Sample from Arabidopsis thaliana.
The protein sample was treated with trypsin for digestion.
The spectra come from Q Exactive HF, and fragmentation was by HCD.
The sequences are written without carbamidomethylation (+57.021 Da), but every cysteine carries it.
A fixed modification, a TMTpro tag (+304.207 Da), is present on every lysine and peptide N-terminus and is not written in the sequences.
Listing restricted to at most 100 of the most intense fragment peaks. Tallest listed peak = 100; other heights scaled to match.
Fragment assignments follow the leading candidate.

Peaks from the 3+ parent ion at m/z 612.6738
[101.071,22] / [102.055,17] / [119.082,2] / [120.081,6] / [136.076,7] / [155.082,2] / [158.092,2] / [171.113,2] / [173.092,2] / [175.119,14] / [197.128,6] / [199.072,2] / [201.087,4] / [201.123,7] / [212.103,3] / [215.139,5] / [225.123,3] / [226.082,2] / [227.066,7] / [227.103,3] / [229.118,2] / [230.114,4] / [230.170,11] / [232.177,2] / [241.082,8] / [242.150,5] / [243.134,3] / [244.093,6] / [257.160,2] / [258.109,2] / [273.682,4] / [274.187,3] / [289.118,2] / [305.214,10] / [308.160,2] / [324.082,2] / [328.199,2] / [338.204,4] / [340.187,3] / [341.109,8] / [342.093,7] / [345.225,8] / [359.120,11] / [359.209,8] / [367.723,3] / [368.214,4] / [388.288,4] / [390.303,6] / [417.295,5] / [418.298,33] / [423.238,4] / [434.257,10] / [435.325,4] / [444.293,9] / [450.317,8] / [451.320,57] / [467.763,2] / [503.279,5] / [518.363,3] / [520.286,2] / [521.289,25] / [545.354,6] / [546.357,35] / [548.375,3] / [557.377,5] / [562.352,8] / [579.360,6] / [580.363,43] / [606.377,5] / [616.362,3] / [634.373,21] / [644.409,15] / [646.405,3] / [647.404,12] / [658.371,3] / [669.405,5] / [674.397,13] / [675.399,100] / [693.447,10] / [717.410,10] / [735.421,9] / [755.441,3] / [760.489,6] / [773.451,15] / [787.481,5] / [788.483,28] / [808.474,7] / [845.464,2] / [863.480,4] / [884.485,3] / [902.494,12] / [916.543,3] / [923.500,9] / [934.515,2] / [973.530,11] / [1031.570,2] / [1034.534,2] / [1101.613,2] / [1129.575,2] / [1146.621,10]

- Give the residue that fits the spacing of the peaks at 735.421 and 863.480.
  The gap comes to 128.059. The residue that fits is glutamine (Q), residue mass 128.059.

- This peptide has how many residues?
  The peptide has 14 residues.

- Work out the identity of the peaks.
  {"175.119": "y1", "274.187": "y2", "345.225": "y3", "444.293": "y4", "557.377": "y5", "644.409": "y6", "773.451": "y7", "902.494": "y8", "973.530": "y9", "658.371": "y12^2", "434.257": "b1", "521.289": "b2", "634.373": "b3", "735.421": "b4", "863.480": "b5", "934.515": "b6", "158.092": "y1-NH3", "257.160": "y2-NH3", "328.199": "y3-NH3", "755.441": "y7-H2O", "884.485": "y8-H2O", "503.279": "b2-H2O", "616.362": "b3-H2O", "717.410": "b4-H2O", "845.464": "b5-H2O", "606.377": "a3", "101.071": "imm. Q", "102.055": "imm. E", "305.214": "whole tag"}

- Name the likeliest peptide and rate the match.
  - ESLTQAEESLVAVR (99%)

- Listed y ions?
  y1, y2, y3, y4, y5, y6, y7, y8, y9 and y12.

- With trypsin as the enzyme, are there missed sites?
  No site was missed.